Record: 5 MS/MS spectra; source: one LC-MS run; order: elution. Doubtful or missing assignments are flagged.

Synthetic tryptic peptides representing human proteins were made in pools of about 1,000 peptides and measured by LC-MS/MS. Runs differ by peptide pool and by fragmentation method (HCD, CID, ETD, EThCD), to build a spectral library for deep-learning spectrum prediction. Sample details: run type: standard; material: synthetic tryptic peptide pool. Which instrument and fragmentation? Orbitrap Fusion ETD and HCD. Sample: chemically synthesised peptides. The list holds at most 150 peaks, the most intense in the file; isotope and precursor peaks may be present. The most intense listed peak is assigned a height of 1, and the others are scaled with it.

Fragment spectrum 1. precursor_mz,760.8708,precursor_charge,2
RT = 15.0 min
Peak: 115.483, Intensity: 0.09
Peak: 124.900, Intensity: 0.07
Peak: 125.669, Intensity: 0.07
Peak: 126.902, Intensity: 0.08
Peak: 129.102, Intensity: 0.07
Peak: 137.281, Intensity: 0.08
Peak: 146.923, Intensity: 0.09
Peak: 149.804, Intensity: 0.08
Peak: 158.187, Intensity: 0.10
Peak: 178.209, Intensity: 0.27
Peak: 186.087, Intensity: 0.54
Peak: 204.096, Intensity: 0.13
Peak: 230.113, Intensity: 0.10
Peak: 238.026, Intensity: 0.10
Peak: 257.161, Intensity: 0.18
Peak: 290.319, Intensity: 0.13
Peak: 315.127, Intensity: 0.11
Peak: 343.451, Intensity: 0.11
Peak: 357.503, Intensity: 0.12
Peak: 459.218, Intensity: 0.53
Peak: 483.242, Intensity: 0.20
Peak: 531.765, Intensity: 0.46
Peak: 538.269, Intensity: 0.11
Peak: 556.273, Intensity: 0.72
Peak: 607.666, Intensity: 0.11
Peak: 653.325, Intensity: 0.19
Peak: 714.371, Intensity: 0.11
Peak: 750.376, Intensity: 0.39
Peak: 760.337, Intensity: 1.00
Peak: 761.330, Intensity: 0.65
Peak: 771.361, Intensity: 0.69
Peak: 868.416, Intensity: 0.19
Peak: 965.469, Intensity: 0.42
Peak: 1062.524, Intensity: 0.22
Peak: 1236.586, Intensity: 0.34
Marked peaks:
186.09 b3
204.10 y2
230.11 int TQ
459.22 y5
483.24 b11^2
531.77 b12^2
538.27 y6-H2O
556.27 y6
653.33 y7
750.38 y8
771.36 b9
868.42 b10
965.47 b11
1062.52 b12
1236.59 y13
Possible identities:
1) GGAVGGEKDPPPPGTQG - 90%
Modifications: none
Bond coverage: 7 of 16
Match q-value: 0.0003
Order not fixed by the main ion series: G1-A3, G5-D9, P13-T15, Q16-G17

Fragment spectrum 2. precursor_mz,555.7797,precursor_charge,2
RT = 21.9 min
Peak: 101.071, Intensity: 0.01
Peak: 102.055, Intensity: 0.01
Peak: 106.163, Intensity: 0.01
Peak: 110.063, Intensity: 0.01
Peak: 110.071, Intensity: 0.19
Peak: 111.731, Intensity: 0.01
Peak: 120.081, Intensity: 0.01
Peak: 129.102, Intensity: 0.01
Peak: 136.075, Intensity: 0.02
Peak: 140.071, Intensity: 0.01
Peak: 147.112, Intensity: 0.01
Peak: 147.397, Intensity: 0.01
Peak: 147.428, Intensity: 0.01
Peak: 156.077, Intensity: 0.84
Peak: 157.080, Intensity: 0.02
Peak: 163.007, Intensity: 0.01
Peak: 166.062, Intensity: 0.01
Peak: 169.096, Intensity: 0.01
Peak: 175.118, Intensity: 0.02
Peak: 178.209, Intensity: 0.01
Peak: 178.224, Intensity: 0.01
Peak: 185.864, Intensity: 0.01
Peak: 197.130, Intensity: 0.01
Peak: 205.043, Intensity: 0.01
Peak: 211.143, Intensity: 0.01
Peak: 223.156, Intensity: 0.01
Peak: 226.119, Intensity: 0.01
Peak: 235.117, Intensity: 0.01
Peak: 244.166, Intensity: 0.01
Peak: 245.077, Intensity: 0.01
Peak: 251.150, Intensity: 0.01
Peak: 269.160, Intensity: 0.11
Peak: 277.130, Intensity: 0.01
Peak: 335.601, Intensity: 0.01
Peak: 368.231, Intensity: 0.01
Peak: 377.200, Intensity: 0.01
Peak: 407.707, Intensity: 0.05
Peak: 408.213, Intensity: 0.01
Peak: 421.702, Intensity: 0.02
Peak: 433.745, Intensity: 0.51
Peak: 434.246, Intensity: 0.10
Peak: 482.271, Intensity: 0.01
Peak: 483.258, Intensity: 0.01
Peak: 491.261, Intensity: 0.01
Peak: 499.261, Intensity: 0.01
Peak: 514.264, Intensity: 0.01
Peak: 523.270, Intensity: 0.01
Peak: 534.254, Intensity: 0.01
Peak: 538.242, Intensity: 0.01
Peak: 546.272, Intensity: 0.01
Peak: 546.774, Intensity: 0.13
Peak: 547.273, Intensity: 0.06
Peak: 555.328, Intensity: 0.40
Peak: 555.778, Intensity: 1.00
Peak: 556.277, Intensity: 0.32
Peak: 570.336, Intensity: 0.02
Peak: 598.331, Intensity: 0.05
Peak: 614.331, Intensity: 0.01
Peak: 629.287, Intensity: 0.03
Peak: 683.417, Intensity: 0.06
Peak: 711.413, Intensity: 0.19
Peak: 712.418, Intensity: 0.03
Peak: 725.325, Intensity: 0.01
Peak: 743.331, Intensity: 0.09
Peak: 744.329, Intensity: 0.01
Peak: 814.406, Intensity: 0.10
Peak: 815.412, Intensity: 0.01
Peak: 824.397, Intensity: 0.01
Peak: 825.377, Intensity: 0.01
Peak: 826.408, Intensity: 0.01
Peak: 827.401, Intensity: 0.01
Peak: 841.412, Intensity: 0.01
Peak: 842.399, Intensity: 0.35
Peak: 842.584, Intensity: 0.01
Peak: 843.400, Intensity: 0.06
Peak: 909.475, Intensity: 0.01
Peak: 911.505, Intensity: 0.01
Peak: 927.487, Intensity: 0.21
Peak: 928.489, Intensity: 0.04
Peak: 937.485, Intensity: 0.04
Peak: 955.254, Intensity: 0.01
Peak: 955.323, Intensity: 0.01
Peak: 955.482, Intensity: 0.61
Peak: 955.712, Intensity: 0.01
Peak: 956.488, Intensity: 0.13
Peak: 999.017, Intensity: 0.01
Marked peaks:
102.06 a1
110.07 immonium H
156.08 y1
157.08 y1 M+1
245.08 b2
251.15 y2-H2O
269.16 y2
368.23 y3
377.20 y6^2
421.70 b7^2
433.75 y7^2
434.25 y7^2 M+1
482.27 y4
491.26 y8^2
499.26 int IRDN
514.26 b4
546.77 precursor-H2O^2
547.27 precursor-H2O^2 M+1
555.78 precursor^2
556.28 precursor^2 M+1
629.29 b5
725.33 b6-H2O
743.33 b6
744.33 b6 M+1
814.41 a7
815.41 a7 M+1
825.38 b7-NH3
842.40 b7
843.40 b7 M+1
927.49 a8
928.49 a8 M+1
955.48 b8
956.49 b8 M+1
Possible identities:
1) EDIRDNVIH - 99%
Modifications: none
Bond coverage: 8 of 8
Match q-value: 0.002
Order not fixed by the main ion series: none

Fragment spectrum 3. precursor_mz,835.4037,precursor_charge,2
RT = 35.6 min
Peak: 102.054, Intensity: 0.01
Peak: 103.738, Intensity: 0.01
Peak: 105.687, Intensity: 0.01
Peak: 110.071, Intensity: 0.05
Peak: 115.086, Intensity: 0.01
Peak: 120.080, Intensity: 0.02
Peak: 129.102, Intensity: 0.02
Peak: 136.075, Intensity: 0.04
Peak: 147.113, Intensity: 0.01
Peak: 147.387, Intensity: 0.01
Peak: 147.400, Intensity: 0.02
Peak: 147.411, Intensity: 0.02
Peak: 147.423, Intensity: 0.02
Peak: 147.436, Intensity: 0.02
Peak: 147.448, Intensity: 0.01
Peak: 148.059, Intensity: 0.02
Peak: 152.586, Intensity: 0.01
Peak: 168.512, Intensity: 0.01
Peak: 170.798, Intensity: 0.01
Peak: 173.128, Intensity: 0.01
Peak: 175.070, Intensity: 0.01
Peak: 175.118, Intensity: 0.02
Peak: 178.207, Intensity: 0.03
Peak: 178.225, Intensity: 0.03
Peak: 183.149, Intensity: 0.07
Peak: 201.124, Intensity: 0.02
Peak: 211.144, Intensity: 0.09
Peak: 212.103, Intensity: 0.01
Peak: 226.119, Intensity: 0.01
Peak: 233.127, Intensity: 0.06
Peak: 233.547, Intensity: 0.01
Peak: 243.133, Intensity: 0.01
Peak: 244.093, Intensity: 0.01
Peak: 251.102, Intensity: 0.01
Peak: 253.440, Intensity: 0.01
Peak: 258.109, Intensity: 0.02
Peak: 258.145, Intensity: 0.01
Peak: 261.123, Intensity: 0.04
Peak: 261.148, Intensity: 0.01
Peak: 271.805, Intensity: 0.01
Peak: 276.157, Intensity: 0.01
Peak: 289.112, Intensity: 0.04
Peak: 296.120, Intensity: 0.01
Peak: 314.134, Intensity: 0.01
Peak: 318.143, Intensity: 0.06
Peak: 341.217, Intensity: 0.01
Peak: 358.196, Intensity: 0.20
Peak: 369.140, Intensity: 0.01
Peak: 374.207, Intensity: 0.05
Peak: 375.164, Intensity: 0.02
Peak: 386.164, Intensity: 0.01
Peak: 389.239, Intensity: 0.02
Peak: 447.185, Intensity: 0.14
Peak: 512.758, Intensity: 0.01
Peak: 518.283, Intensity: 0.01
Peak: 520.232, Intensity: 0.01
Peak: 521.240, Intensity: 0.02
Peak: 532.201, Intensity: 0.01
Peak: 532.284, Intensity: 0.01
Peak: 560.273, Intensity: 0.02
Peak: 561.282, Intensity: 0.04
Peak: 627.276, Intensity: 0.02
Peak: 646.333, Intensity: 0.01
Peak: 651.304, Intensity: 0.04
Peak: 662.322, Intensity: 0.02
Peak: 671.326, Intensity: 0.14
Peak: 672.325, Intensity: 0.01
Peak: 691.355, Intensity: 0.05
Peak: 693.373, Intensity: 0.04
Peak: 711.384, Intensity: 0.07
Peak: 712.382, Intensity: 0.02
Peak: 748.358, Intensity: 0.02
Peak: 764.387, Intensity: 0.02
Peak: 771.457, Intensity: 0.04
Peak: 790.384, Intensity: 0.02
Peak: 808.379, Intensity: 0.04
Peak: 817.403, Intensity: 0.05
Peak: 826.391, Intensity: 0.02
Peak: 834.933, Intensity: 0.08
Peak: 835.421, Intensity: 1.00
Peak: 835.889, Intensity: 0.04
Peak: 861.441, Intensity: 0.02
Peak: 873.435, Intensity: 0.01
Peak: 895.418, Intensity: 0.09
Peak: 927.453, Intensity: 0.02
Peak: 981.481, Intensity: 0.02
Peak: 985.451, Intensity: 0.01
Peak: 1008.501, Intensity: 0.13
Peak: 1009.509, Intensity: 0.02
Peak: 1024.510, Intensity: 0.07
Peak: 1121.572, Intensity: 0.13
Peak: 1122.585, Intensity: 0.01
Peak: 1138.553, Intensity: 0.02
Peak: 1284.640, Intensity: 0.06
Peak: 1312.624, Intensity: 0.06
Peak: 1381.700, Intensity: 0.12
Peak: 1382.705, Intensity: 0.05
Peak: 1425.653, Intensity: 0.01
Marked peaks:
102.05 immonium E
110.07 immonium H
136.08 immonium Y
148.06 y1
173.13 int LS-CO
175.07 b2
183.15 int PL-CO
201.12 int LS
211.14 int PL
212.10 int NP
243.13 y2-H2O
261.12 a3
261.15 y2
289.11 b3
296.12 int PSE-H2O
314.13 int PSE
358.20 y3
369.14 b4-NH3
374.21 int PYL
375.16 int NPY
386.16 b4
532.20 b5-NH3
561.28 y10^2
662.32 b6
671.33 y6
672.33 y6 M+1
691.36 y12^2
711.38 int PYLLSH
712.38 int PYLLSH M+1
748.36 y13^2
790.38 y7-H2O
808.38 y7
826.39 precursor-H2O^2
895.42 y8
981.48 b9-H2O
1008.50 y9
1009.51 y9 M+1
1121.57 y10
1122.59 y10 M+1
1284.64 y11
1312.62 b12
1381.70 y12
1382.71 y12 M+1
Possible identities:
1) SSNPYLLSHPSEPLE - 99%
Modifications: none
Bond coverage: 11 of 14
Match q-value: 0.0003
Order not fixed by the main ion series: P10-E12

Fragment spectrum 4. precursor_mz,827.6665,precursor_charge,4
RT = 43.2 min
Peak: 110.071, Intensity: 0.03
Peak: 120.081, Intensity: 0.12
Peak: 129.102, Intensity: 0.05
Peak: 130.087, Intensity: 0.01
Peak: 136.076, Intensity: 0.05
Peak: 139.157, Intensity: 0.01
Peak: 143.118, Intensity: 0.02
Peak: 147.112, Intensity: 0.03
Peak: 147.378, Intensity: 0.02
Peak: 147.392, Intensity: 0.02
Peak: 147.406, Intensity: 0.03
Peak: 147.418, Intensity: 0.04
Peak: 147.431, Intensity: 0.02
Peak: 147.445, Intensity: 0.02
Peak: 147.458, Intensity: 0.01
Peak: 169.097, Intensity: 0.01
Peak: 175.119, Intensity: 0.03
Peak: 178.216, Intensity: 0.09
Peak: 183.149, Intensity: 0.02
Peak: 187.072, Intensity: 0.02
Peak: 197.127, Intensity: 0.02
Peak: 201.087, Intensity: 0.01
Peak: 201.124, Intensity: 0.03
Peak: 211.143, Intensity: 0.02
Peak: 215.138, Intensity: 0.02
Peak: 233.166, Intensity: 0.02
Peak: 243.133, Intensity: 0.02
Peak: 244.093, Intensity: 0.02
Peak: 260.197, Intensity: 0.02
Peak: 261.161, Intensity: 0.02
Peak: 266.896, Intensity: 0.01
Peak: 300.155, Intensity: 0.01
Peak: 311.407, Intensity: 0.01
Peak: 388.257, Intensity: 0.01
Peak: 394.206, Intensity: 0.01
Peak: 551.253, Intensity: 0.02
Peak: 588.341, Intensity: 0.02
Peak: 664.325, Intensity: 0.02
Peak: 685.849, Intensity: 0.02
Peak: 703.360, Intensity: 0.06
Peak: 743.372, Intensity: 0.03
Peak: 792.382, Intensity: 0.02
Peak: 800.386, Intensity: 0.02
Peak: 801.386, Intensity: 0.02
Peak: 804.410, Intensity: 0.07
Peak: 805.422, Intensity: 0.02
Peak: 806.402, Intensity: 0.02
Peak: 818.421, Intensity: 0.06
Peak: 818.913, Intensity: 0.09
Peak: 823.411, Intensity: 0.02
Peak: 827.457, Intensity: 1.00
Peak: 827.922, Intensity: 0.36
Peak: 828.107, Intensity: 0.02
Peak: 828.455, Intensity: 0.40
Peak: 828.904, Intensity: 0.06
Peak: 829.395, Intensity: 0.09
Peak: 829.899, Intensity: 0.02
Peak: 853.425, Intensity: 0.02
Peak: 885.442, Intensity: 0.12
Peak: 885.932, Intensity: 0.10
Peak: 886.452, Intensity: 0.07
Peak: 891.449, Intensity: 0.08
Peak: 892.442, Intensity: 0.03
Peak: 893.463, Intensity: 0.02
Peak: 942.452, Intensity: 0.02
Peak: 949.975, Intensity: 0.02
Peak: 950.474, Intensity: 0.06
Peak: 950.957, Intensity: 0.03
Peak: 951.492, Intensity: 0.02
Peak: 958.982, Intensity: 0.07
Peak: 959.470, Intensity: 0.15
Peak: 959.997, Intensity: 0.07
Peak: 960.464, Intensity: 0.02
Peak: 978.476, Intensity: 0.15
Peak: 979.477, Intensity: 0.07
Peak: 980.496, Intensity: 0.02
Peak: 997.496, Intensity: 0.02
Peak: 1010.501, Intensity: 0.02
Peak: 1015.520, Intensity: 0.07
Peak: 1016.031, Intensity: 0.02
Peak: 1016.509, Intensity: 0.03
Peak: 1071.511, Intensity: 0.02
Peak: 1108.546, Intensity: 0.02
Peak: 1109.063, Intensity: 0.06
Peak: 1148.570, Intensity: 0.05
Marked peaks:
110.07 immonium H
120.08 immonium F
129.10 y1-H2O
130.09 y1-NH3
147.11 y1
187.07 int EG
197.13 int LT-H2O
201.09 int AE
201.12 int LS
215.14 int LT
233.17 int LF-CO
243.13 int IE
260.20 y2
261.16 int LF
300.16 int IEG
388.26 y3
394.21 y7-NH3^2
551.25 b5
588.34 y5
664.33 b6
685.85 b12^2
703.36 y6
800.39 b14^2
801.39 b7
804.41 y7
805.42 y7 M+1
885.44 b16^2
885.93 b16^2 M+1
891.45 y8
892.44 y8 M+1
949.98 b17-H2O^2
950.47 b17-NH3^2
958.98 b17^2
959.47 b17^2 M+1
960.00 y18-H2O^2
978.48 y9
979.48 y9 M+1
980.50 y9 M+2
997.50 b9-H2O
1015.52 b9
1016.51 b28^3
1071.51 b19-NH3^2
1108.55 b20^2
1109.06 b20^2 M+1
1148.57 y11
Possible identities:
1) GNQNHLHLTLQNNN(+0.98)GLFIEGLSSTDAEQLK selected as M+1 - 45%
2) GNQNHLHLTLQNN(+0.98)NGLFIEGLSSTDAEQLK selected as M+1 - 25%
3) GNQNHLHLTLQN(+0.98)NNGLFIEGLSSTDAEQLK selected as M+1 - 15%
4) another sequence or form - 15%

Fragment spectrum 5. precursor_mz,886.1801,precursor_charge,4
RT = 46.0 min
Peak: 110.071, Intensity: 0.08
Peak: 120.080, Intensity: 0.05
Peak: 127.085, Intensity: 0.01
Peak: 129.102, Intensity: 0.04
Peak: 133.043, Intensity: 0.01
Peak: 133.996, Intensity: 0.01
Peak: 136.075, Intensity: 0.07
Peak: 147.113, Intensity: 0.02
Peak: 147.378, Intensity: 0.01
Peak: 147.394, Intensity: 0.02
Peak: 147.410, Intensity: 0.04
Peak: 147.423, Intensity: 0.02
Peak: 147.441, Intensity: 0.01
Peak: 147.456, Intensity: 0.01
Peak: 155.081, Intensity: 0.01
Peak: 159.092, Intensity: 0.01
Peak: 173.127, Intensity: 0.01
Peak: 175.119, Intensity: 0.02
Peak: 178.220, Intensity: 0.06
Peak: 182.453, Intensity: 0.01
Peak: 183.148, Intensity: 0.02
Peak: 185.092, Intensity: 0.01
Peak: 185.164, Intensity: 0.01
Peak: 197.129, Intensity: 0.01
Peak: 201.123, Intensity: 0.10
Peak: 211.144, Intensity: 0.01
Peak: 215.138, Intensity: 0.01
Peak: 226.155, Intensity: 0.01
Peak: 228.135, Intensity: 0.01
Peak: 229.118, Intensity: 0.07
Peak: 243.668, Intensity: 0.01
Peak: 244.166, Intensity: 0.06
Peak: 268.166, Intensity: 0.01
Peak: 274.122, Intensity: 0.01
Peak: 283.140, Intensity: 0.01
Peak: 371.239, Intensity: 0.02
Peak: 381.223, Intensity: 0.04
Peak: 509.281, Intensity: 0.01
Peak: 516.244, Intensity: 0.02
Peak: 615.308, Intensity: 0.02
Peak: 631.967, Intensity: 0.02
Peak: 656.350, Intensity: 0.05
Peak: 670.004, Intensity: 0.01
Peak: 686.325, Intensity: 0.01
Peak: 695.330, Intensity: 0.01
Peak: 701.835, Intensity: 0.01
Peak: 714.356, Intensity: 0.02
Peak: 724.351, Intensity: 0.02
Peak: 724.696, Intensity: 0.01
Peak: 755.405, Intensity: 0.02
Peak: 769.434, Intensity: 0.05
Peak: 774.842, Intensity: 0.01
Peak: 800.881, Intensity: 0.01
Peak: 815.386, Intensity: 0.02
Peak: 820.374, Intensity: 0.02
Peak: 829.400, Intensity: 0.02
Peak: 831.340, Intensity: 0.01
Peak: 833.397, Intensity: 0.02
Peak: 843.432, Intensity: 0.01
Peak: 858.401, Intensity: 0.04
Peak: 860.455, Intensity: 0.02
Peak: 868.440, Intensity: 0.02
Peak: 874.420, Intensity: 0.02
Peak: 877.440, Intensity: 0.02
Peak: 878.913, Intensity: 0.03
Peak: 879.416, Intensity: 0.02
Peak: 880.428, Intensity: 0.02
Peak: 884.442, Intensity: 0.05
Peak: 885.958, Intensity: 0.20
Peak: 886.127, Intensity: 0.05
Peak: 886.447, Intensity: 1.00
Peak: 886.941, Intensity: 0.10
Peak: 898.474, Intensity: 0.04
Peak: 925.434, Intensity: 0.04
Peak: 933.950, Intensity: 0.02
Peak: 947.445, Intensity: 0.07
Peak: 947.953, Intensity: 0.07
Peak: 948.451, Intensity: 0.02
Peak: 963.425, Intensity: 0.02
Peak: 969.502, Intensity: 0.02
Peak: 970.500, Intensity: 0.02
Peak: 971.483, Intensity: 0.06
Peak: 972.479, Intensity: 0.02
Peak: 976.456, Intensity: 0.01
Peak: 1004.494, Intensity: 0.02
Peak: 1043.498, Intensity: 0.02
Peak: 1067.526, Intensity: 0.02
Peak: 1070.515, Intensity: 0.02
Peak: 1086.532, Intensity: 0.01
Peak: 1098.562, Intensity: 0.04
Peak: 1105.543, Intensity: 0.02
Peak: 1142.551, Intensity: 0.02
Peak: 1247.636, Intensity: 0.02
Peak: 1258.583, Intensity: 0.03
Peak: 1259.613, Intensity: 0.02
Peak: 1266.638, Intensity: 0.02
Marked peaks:
110.07 immonium H
120.08 immonium F
129.10 y1-H2O
133.04 immonium C(cam)
136.08 immonium Y
147.11 y1
201.12 a2
226.16 y2-H2O
229.12 b2
244.17 y2
274.12 int LC(+57.02)
381.22 y3
509.28 y4
615.31 b5
631.97 b16^3
656.35 y5
686.33 y11^2
701.84 b12^2
769.43 y6
843.43 b7
878.91 b15^2
879.42 b15^2 M+1
884.44 y14-NH3^2
898.47 y7
947.45 b16^2
947.95 b16^2 M+1
948.45 b16^2 M+2
969.50 y8
970.50 y8 M+1
1098.56 y9
1142.55 y28^3
1258.58 y10
Possible identities:
1) DILC(+57.02)LVEHN(+0.98)GIHPEQHIYIC(+57.02)EAELFQHPK selected as M+1 - 80%
2) DILC(+57.02)LVEHNGIHPEQ(+0.98)HIYIC(+57.02)EAELFQHPK selected as M+1 - 10%